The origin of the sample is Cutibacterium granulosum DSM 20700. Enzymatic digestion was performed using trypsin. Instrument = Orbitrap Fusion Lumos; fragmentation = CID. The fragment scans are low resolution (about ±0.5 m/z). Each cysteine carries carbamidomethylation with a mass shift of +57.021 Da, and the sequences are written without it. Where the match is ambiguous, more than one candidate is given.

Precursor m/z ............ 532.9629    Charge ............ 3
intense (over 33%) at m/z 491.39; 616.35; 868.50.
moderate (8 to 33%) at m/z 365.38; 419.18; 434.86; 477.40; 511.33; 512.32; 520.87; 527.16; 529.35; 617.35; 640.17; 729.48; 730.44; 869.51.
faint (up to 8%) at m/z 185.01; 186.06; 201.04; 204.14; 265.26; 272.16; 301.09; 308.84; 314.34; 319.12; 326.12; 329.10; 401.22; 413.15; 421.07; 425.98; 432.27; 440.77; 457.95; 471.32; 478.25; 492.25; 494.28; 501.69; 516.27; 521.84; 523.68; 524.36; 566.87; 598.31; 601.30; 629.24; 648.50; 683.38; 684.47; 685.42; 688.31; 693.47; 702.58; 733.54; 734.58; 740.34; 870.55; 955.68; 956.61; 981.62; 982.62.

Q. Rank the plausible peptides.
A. GLYHVLGGAISPLDGK (almost certain, 99%)

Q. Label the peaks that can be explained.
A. 204.14 is y2, 319.12 is y3, 432.27 is y4, 529.35 is y5, 616.35 is y6, 729.48 is y7, 365.38 is y7++, 457.95 is y10++, 471.32 is b4, 683.38 is b6, 740.34 is b7, 868.50 is b9, 434.86 is b9++, 981.62 is b10, 491.39 is b10++, 640.17 is b13++, 511.33 is y5-H2O, 598.31 is y6-H2O, 527.16 is parent-H2O+++, 617.35 is y6 isotope, 730.44 is y7 isotope, 869.51 is b9 isotope, 982.62 is b10 isotope

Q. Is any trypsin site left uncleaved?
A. No site was missed.

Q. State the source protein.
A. Recombination protein RecR (recR, U1FD56), residues 101 to 116.